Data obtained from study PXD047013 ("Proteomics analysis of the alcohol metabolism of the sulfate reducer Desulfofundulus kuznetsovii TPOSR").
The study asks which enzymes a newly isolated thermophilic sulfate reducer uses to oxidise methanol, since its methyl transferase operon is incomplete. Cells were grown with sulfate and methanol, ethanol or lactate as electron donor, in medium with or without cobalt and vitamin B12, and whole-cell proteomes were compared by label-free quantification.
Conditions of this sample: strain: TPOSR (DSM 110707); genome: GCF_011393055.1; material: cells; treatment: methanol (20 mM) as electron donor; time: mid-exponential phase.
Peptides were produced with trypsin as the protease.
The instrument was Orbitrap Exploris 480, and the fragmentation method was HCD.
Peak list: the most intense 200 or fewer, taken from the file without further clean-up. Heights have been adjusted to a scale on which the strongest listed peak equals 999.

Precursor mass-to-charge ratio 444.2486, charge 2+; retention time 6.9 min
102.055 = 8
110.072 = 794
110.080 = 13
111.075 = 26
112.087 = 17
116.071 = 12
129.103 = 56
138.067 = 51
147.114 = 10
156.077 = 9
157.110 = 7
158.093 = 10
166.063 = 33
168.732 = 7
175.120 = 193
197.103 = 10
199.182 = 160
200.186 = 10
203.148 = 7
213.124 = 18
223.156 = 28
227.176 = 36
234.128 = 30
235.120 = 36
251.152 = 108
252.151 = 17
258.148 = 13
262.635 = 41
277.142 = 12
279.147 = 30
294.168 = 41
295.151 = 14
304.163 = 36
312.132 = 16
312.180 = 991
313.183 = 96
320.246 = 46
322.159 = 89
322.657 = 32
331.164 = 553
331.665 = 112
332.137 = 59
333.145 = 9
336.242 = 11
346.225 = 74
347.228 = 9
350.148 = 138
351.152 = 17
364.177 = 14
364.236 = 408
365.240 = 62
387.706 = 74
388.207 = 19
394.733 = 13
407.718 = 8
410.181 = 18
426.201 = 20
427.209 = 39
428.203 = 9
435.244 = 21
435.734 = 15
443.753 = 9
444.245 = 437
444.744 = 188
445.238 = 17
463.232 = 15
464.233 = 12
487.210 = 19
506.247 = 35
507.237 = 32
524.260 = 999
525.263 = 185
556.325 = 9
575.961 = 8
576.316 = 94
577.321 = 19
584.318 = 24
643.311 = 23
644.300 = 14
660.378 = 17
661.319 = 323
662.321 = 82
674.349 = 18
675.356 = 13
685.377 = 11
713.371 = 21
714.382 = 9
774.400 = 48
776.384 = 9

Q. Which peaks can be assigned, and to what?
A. 175.120 = y1 +R; 312.180 = y2 +H; 427.209 = y3 +D; 524.260 = y4 +P; 262.635 = y4 2+; 661.319 = y5 +H; 331.164 = y5 2+; 774.400 = y6 +L; 387.706 = y6 2+; 227.176 = b2 +IL; 364.236 = b3 +H; 576.316 = b5 +PD; 713.371 = b6 +H; 157.110 = y1-H2O; 158.093 = y1-NH3; 294.168 = y2-H2O; 295.151 = y2-NH3; 410.181 = y3-NH3; 506.247 = y4-H2O; 507.237 = y4-NH3; 643.311 = y5-H2O; 322.159 = y5-H2O 2+; 346.225 = b3-H2O; 199.182 = a2; 336.242 = a3; 685.377 = a6; 435.244 = precursor-H2O 2+; 435.734 = precursor-NH3 2+; 444.245 = precursor 2+; 223.156 = internal LH-CO; 235.120 = internal HP; 251.152 = internal LH; 350.148 = internal HPD; 463.232 = internal LHPD; 487.210 = internal HPDH; 110.072 = imm H; 112.087 = imm R-NH3; 111.075 = imm H 13C; 200.186 = a2 13C; 313.183 = y2 13C; 322.657 = y5-H2O 2+ 13C; 331.665 = y5 2+ 13C; 347.228 = b3-H2O 13C; 351.152 = internal HPD 13C; 365.240 = b3 13C; 388.207 = y6 2+ 13C; 444.744 = precursor 2+ 13C; 525.263 = y4 13C; 577.321 = b5 13C; 662.321 = y5 13C

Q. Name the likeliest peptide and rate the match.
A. {"ILHPDHR": "secure"}

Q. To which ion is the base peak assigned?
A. You are looking at y4 at m/z 524.260, which corresponds to the last 4 residues (PDHR), charge 1+.